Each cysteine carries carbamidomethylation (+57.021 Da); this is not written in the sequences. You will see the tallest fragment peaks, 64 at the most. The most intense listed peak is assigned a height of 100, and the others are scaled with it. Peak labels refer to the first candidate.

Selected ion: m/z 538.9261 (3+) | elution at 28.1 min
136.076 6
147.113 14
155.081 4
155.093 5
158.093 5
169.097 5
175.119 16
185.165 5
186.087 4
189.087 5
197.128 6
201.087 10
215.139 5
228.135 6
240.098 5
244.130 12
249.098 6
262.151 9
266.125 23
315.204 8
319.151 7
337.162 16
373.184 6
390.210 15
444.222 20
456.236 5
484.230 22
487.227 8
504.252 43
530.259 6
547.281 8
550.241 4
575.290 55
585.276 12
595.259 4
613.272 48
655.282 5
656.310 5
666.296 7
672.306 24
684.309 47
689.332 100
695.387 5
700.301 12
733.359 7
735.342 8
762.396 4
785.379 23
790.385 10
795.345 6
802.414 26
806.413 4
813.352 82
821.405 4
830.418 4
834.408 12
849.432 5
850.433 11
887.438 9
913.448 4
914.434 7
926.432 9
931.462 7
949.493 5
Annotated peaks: 175.119 (y1), 262.151 (y2), 390.210 (y3), 504.252 (y4), 575.290 (y5), 689.332 (y6), 802.414 (y7), 931.462 (y8), 266.125 (b2), 337.162 (b3), 484.230 (b4), 613.272 (b5), 684.309 (b6), 813.352 (b7), 926.432 (b8), 158.093 (y1-NH3), 373.184 (y3-NH3), 487.227 (y4-NH3), 672.306 (y6-NH3), 913.448 (y8-H2O), 914.434 (y8-NH3), 249.098 (b2-NH3), 319.151 (b3-H2O), 595.259 (b5-H2O), 666.296 (b6-H2O), 795.345 (b7-H2O), 456.236 (a4), 585.276 (a5), 656.310 (a6), 186.087 (NA internal), 201.087 (EA internal), 228.135 (LN internal)
Match: HQAFEAELNANQSR
Certainty: 99%
Modifications: none
Elemental formula: C67H103N23O24
Calculated mass: 1613.7546 Da
Error: +1.1 ppm
Bond coverage: 12 of 13
Order not fixed by the main ion series: H1-Q2

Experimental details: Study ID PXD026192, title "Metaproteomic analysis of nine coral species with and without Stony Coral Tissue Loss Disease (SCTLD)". Sample details: organism: Dichocoenia stokesii; material: coral nubbin (tissue with skeleton). The digest was prepared with trypsin. What were the spectra measured on? Orbitrap Fusion Lumos.